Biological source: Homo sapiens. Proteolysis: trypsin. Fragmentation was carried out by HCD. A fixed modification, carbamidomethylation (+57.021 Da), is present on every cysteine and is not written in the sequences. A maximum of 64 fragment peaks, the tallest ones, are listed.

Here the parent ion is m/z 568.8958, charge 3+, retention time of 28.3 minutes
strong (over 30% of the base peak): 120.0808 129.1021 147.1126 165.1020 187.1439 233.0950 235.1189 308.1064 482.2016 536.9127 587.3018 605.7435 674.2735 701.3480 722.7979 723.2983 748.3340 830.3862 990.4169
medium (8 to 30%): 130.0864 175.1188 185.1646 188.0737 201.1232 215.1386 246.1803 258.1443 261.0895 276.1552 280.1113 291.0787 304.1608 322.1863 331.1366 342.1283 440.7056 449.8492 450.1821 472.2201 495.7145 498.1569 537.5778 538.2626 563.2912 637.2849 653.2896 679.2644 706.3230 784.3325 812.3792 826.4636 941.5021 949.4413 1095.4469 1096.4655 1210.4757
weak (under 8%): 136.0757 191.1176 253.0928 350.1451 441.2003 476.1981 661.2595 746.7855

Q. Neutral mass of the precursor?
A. 1703.666 Da, calculated as (m/z − 1.00728) × 3.

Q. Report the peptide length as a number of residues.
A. It has 14 residues.

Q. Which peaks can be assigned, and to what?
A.
m/z 175.1188: y1 +R
m/z 322.1863: y2 +F
m/z 538.2626: y4 +SE
m/z 653.2896: y5 +D
m/z 784.3325: y6 +M
m/z 1095.4469: y9 +SSH
m/z 1210.4757: y10 +D
m/z 605.7435: y10^2+
m/z 674.2735: y11^2+ +H
m/z 449.8492: y11^3+
m/z 722.7979: y12^2+ +P
m/z 482.2016: y12^3+
m/z 261.0895: b2 +ME
m/z 990.4169: y8-H2O
m/z 495.7145: y8-H2O^2+
m/z 233.0950: a2
m/z 350.1451: int. PHD
m/z 120.0808: F immonium
m/z 450.1821: y11^3+ isotope
m/z 723.2983: y12^2+ isotope

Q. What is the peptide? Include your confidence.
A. MEPHDSSHMDSEFR 99%